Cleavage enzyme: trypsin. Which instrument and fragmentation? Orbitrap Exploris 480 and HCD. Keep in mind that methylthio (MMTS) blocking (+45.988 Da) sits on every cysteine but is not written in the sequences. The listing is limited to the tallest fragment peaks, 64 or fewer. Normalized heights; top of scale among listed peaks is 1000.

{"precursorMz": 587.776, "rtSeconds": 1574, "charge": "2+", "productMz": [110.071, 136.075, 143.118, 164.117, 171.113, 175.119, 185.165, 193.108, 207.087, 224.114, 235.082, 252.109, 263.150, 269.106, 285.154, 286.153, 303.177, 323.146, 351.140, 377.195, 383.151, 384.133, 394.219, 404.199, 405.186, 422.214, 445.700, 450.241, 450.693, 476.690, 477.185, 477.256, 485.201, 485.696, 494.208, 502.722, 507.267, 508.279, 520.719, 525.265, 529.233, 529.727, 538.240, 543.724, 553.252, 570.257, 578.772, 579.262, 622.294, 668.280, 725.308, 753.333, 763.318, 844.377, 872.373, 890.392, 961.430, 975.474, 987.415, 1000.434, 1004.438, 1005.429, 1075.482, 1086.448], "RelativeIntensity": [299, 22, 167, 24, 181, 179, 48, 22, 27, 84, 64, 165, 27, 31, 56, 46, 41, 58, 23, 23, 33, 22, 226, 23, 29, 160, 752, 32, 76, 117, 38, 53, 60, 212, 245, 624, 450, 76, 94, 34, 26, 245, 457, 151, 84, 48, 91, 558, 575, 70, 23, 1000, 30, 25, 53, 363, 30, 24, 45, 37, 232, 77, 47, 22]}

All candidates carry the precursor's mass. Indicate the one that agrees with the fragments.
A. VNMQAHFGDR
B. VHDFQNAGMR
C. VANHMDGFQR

C, namely VANHMDGFQR. Matches (b and y ions) = 5 for A, 4 for B and 20 for C.

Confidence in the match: 0.99
Ion assignments:
110.071  imm(H)
143.118  a2
171.113  b2
175.119  y1
224.114  int(NH-CO)
252.109  int(NH)
269.106  int(HM)
285.154  b3
286.153  y2-NH3
303.177  y2
323.146  int(ANH)
383.151  int(NHM)
384.133  int(HMD)
394.219  a4
405.186  b4-NH3
422.214  b4
445.700  y7++
450.241  y3
494.208  y8-NH3++
502.722  y8++
507.267  y4
529.233  y9-H2O++
529.727  y9-NH3++
538.240  y9++
553.252  b5
578.772  prec-H2O++
579.262  prec-NH3++
622.294  y5
668.280  b6
725.308  b7
753.333  y6
844.377  a8
872.373  b8
890.392  y7
987.415  y8-NH3
1000.434  b9
1004.438  y8
1075.482  y9